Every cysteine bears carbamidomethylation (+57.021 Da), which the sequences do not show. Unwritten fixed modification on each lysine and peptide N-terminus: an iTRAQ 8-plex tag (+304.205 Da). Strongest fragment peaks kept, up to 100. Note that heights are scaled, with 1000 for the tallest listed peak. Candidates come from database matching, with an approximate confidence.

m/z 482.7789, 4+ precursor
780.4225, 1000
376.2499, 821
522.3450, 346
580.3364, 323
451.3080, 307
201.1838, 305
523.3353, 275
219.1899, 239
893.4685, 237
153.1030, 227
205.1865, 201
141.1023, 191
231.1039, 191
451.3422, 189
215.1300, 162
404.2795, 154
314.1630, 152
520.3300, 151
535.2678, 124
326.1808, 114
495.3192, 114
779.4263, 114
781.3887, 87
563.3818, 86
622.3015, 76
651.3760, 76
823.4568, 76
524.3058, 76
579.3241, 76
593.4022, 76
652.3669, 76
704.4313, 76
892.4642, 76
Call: AFGAELVLTEAAK
Posterior probability: 0.98
Modified residues: only the fixed ones
Formula: C74[13C]14H146N20[15N]2O25
Calculated monoisotopic mass: 1927.1240 Da
Mass error: -19.4 ppm
Bond coverage: 6 of 12
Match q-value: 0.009
Precursor neutral mass: 1927.086 Da
Explained peaks: 376.25 [b1+], 495.32 [a2+], 522.35 [y2+], 580.34 [b3+], 593.40 [y3+], 651.38 [b4+], 704.43 [y4-H2O+], 780.42 [b5+]

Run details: Organism of origin: Arachis hypogaea. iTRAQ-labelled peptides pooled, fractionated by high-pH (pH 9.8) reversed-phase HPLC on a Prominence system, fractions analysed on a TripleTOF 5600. The proteins underwent trypsin digestion. The spectra were recorded on TripleTOF 5600.